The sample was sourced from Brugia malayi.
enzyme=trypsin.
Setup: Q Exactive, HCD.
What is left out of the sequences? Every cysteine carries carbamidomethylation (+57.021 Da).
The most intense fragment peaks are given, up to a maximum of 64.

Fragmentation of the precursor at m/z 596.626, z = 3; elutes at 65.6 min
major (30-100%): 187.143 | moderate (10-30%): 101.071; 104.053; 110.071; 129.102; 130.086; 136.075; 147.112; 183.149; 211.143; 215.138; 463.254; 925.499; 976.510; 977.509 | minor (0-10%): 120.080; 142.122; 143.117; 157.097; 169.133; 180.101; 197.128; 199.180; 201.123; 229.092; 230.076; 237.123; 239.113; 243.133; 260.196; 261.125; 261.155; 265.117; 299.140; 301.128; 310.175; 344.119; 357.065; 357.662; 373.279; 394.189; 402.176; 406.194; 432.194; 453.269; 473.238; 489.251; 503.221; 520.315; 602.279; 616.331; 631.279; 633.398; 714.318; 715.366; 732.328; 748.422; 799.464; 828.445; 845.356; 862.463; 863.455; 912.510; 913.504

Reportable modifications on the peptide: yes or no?
Modifications to report: none.

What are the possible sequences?
TYHTQTMPIIEYYK [99%]

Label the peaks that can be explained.
101.071: imm. Q, 104.053: imm. M, 110.071: imm. H, 129.102: y1-18, 130.086: y1-17, 136.075: imm. Y, 147.112: y1, 237.123: y3^2, 265.117: b2, 310.175: y2, 357.662: b6-18^2, 402.176: b3, 406.194: internal IEY, 453.269: internal PIIE, 463.254: y7^2, 473.238: y3, 503.221: b4, 602.279: y4, 616.331: internal PIIEY, 631.279: b5, 714.318: b6-18, 715.366: y5, 732.328: b6, 828.445: y6, 845.356: b7-18, 925.499: y7
Likely also present: TLNNDIM(ox)LIK/2 at m/z 595.83, with 215.138: b2, 260.196: y2, 373.279: y3, 520.315: y4, 633.398: y5, 748.422: y6, 862.463: y7, 976.510: y8